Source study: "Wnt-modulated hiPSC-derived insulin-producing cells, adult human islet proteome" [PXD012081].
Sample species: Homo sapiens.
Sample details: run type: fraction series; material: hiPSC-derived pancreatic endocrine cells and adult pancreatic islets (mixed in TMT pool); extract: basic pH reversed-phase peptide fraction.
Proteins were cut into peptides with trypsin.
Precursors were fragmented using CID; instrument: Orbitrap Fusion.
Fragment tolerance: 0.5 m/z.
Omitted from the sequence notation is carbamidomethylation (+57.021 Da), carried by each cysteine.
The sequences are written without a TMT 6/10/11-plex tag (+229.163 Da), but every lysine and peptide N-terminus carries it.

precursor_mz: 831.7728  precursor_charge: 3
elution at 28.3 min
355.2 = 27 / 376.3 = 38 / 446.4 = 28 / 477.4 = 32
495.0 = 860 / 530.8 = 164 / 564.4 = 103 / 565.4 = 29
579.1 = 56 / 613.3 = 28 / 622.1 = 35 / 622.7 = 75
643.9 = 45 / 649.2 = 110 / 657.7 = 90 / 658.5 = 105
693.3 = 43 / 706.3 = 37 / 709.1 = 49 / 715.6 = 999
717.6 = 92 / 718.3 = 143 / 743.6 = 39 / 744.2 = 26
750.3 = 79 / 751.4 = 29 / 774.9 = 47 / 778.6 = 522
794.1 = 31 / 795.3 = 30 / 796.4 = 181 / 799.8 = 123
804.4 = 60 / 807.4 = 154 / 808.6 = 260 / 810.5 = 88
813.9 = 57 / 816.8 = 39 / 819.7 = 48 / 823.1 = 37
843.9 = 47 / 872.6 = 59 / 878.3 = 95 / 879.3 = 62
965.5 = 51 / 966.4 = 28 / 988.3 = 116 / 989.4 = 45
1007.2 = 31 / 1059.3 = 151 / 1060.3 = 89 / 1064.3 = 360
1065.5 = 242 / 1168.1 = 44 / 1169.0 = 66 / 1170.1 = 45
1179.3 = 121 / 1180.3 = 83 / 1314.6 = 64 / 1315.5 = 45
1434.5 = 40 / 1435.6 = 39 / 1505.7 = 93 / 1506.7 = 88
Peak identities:
* 376.3 = y1
* 477.4 = y2
* 564.4 = y3
* 693.3 = y4
* 750.3 = y5
* 807.4 = y6
* 878.3 = y7
* 1064.3 = y9
* 1179.3 = y10
* 1434.5 = y13
* 718.3 = y13^2
* 1505.7 = y14
* 810.5 = y15^2
* 658.5 = b2
* 988.3 = b6
* 495.0 = b6^2
* 530.8 = b7^2
* 1314.6 = b10
* 657.7 = b10^2
* 715.6 = b11^2
* 808.6 = b13^2
* 843.9 = b14^2
* 872.6 = b15^2
* 965.5 = b17^2
* 649.2 = b10-17^2 or b10-18^2
* 799.8 = b13-17^2 or b13-18^2
* 1059.3 = b19^2 or b7
* 565.4 = y3 13C
* 751.4 = y5 13C
* 879.3 = y7 13C
* 1180.3 = y10 13C
* 1315.5 = b10 13C
* 1435.6 = y13 13C
* 1506.7 = y14 13C
Best hit: KAGGTDAPSAN[Deamidated]GEAGGESTK - moderate
Observed mass: 2492.297 Da